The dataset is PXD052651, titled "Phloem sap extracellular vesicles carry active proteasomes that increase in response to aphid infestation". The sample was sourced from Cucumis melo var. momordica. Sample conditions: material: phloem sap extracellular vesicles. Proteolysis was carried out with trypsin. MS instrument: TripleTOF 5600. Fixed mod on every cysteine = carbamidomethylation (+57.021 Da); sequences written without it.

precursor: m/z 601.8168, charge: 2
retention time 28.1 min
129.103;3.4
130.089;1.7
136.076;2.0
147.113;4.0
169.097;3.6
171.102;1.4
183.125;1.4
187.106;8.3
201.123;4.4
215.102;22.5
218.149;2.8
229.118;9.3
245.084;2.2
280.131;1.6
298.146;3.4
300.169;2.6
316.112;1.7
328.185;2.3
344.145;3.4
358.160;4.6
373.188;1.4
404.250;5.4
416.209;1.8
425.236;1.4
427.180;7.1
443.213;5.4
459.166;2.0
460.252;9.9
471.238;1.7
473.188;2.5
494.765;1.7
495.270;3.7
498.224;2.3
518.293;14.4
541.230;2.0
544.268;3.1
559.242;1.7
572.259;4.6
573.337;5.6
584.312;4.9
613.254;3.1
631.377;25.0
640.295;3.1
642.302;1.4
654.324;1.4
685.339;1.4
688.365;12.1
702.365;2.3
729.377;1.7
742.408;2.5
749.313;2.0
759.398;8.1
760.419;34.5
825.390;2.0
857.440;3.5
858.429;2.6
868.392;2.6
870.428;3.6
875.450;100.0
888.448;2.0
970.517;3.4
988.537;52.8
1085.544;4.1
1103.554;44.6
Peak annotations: y1-H2O = 129.103, y1 = 147.113, a2 = 187.106, y2-NH3 = 201.123, b2 = 215.102, y2 = 218.149, internal DI = 229.118, b3 = 328.185, internal DID = 344.145, internal IDE = 358.160, y4 = 404.250, b4 = 443.213, internal DIDE = 473.188, y9++ = 494.765, y5 = 518.293, b5 = 572.259, y6 = 631.377, b6 = 685.339, y7-H2O = 742.408, y7 = 760.419, y8-H2O = 857.440, y8-NH3 = 858.429, b8-H2O = 868.392, y8 = 875.450, y9-H2O = 970.517, y9 = 988.537, y10-H2O = 1085.544, y10 = 1103.554
Leading candidate: VDIDELNSVAK
Conf.: 0.99
Monoisotopic mass: 1201.6190 Da
Precursor error: +0.0 ppm
Cleavages seen: 9 of 10
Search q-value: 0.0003
Residues whose order the peaks leave open: S8-V9